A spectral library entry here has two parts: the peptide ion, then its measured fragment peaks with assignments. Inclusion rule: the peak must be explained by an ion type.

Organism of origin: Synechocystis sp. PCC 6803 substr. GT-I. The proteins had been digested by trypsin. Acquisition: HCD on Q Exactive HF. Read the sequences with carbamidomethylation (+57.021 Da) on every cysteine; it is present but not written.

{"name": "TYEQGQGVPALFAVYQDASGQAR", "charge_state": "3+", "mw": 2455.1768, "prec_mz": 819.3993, "masses": [169.097,175.119,237.123,246.156,265.118,282.181,431.235,500.287,518.268,589.305,688.345,704.332,815.367,832.391,845.380,846.369,863.389,995.454,1031.479,1094.522,1144.566,1165.560,1312.622], "heights": [0.124,0.086,0.134,0.105,0.086,0.173,0.186,0.128,0.266,0.333,0.148,0.568,0.095,0.572,0.116,0.106,0.364,1.000,0.209,0.319,0.276,0.215,0.133], "ann": ["internal PA","y1","a2","y2","b2","internal PAL","y4","internal PALFA","y5","y6","y20^3","y7","y8-17","y8","b8-18","b8-17","b8","y9","b10","y10","b11","y11","y12"]}
Estimated confidence: 0.99

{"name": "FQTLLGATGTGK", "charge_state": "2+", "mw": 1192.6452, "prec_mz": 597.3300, "masses": [86.097,120.081,141.066,159.077,259.108,276.134,359.172,362.204,377.182,463.251,591.310,704.394,817.479,918.529], "heights": [0.729,1.000,0.096,0.172,0.190,0.476,0.167,0.125,0.146,0.152,0.530,0.400,0.187,0.503], "ann": ["imm(L/I)","imm(F)","internal TG-18","internal TG","b2-17","b2","b3-18","y4","b3","y5","y7","y8","y9","y10"]}
Estimated confidence: 0.99

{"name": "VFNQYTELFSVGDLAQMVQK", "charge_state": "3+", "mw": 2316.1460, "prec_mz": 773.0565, "masses": [159.113,187.108,200.103,219.149,243.109,247.144,257.161,258.145,272.124,275.171,286.140,357.177,374.240,390.177,489.245,505.280,633.339,652.310,704.376,735.343,817.460,864.389,865.377,882.399,932.488,972.484,977.473,978.461,989.509,995.484,1088.577,1142.552,1175.610,1211.573,1322.678], "heights": [0.153,0.087,0.054,0.161,0.108,0.099,0.118,0.192,0.071,0.180,0.057,0.063,0.177,0.058,0.090,0.233,0.218,0.114,0.500,0.054,0.192,0.112,0.118,0.255,0.254,0.063,0.063,0.149,1.000,0.244,0.153,0.072,0.215,0.103,0.055], "ann": ["internal SV-28","internal SV","internal AQ","a2","internal NQ","b2","y2-18","y2-17","internal VGD","y2","internal GDL","internal GDLA","y3","internal FNQ","b4","y4","y5","b5","y6","b6-18","y7","b7-18","b7-17","b7","y8","y9-17","b8-18","b8-17","y9","b8","y10","b9","y11","b10-18","y12"]}
Estimated confidence: 0.99